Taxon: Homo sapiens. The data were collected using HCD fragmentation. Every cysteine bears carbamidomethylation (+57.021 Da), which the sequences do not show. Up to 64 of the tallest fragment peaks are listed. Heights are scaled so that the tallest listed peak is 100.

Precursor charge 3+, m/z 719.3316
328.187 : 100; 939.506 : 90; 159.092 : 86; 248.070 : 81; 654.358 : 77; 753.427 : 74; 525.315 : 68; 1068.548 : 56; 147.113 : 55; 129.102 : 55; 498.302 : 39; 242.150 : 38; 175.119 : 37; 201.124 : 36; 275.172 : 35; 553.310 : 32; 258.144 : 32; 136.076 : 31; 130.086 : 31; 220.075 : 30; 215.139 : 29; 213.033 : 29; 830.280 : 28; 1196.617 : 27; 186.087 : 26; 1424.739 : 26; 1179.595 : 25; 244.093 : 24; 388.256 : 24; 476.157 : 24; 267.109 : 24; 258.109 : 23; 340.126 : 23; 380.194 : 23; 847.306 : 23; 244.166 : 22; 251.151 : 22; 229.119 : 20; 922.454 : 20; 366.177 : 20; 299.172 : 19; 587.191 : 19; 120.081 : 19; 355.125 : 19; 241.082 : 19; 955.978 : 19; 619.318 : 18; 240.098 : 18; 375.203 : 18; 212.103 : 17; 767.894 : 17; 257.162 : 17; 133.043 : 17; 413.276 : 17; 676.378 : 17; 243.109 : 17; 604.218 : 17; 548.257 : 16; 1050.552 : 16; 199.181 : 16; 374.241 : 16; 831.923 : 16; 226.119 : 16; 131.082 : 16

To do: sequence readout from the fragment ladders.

Neutral precursor mass: 2154.973 Da, from m/z 719.3316 at charge 3+.

y ions: C-terminus first, starting mass water plus a proton (19.018):
y1 147.113: +128.095 = K
y2 275.172: +128.059 = Q
y3 388.256: +113.084 = L/I
y4 525.315: +137.059 = H
y5 654.358: +129.043 = E
y6 753.427: +99.069 = V
y7 939.506: +186.079 = W
y8 1068.548: +129.042 = E
y9 1196.617: +128.069 = Q
MH+ minus the last y ion: 959.36 = an unread stretch

b fragments, read from the N-terminus, starting with one proton (1.007):
b2 248.070: +247.063 = a gap (could be C(+57.02) + S, in either order)
b4 476.157: +228.087 = a gap (could be M + P, or N + N, in either order)
b5 604.218: +128.061 = Q
b7 847.306: +243.088 = a gap (could be D + Q, or E + N, or G + W, in either order)

Given the precursor mass, the b ion at 847.306 and the y ion at 1196.617 break bonds that are 113.06 apart: L/I

Sequence with mass gaps: <gap 247.063><gap 228.087>Q<gap 243.088>LQEWVEHLQK. L stands for leucine or isoleucine, which have the same mass.

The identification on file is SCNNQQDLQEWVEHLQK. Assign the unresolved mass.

247.063 = SC(cam) (calculated 247.063)
228.087 = NN (calculated 228.086)
243.088 = QD (calculated 243.086)
The peptide's calculated mass is 2154.975 Da.

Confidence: confident, 99%
Peaks accounted for: 939.506 y7 | 159.092 imm W | 248.070 b2 | 654.358 y5 | 753.427 y6 | 525.315 y4 | 1068.548 y8 | 147.113 y1 | 129.102 y1-H2O | 242.150 int LQ | 201.124 int DL-CO | 275.172 y2 | 258.144 y2-NH3 | 130.086 y1-NH3 | 220.075 a2 | 830.280 b7-NH3 | 1196.617 y9 | 244.093 int QD | 388.256 y3 | 476.157 b4 | 267.109 int EH | 258.109 int QE | 380.194 int EHL | 847.306 b7 | 251.151 int HL | 229.119 int DL | 366.177 int VEH | 587.191 b5-NH3 | 240.098 int QE-H2O | 767.894 y12-H2O++ | 257.162 y2-H2O | 133.043 imm C(cam) | 243.109 int NQ | 604.218 b5 | 831.923 y13-H2O++